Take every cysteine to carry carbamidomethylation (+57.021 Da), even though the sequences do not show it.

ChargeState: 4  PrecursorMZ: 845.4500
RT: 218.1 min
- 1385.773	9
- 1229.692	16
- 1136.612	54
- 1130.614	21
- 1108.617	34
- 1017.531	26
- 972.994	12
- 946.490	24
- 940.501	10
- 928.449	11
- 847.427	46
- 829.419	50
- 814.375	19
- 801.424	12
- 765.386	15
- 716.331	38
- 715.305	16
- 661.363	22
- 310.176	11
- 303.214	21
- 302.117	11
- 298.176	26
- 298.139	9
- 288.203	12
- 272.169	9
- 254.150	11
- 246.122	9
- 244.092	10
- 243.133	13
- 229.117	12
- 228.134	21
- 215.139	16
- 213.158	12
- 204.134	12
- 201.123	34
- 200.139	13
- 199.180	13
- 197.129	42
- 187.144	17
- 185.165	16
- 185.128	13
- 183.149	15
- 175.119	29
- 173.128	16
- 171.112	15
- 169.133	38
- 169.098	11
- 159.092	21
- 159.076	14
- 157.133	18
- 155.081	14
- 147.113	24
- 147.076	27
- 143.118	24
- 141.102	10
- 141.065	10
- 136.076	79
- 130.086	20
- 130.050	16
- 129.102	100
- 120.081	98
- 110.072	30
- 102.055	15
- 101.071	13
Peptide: Q[Deamidated]GLYDRLPPLPVTPGMEGAGVVIAVGEGVSDRK 0.70 or QGLYDRLPPLPVTPGMEGAGVVIAVGEGVSDRK at M+1 0.20
Protein: Synaptic vesicle membrane protein VAT-1 homolog (VAT1, Q99536)
Organism: Homo sapiens
Neutral mass: 3377.771 Da
Fragment matches, assuming the first:
ion	m/z
a1	102.055
y1-H2O	129.102
y1-NH3	130.086
immonium Y	136.076
y1	147.113
a2	159.076
y4³⁺	169.098
int(AGV)	228.134
int(GEG)	244.092
int(PVT)	298.176
y2	303.214
y6	661.363
b6-H2O	716.331
b7-H2O	829.419
b7	847.427
y9	946.490
y10	1017.531
y11	1130.614
b10-H2O	1136.612
y12	1229.692
y14	1385.773

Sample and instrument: The sample originates from Homo sapiens. Recorded for this sample: strain: HUVEC (primary human umbilical vein endothelial cells); material: endothelial cells; extract: cytoplasmic protein fraction; treatment: untreated control; method: Q Exactive, data-dependent acquisition, label-free. The protease used was trypsin. The spectra were recorded with HCD fragmentation.